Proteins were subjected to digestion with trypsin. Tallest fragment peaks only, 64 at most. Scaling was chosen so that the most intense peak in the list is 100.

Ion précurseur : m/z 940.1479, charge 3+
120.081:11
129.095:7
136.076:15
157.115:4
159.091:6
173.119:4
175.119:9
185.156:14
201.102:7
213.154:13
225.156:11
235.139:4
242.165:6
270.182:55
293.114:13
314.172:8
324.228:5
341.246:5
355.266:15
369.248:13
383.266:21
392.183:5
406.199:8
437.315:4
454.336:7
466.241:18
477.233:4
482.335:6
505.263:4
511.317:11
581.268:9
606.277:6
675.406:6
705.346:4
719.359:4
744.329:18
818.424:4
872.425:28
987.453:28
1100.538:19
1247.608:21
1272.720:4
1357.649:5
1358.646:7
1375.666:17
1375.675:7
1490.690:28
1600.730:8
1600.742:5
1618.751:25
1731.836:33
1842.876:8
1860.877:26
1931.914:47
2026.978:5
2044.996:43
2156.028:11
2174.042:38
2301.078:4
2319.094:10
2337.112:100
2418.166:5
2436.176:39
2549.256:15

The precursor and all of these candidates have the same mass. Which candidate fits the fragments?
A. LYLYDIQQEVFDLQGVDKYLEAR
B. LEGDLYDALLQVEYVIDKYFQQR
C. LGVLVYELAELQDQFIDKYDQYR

C, peptide LGVLVYELAELQDQFIDKYDQYR. Number of matched b and y ions: 1 for A, 1 for B and 22 for C.

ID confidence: 99%
Explained peaks:
120.081 Imm-F
136.076 Imm-Y
175.119 y1
270.182 b3
293.114 internal-YE
314.172 internal-ELA
369.248 internal-GVLV
383.266 b4
392.183 internal-VYE
406.199 internal-YEL
454.336 a5
466.241 y3
477.233 internal-YELA
482.335 b5
505.263 internal-LVYE
581.268 y4
744.329 y5
872.425 y6
987.453 y7
1100.538 y8
1247.608 y9
1357.649 y10-18
1358.646 y10-17
1375.666 y10
1490.690 y11
1600.742 y12-18
1618.751 y12
1731.836 y13
1842.876 y14-18
1860.877 y14
1931.914 y15
2026.978 y16-18
2044.996 y16
2156.028 y17-18
2174.042 y17
2319.094 y18-18
2337.112 y18
2418.166 y19-18
2436.176 y19
2549.256 y20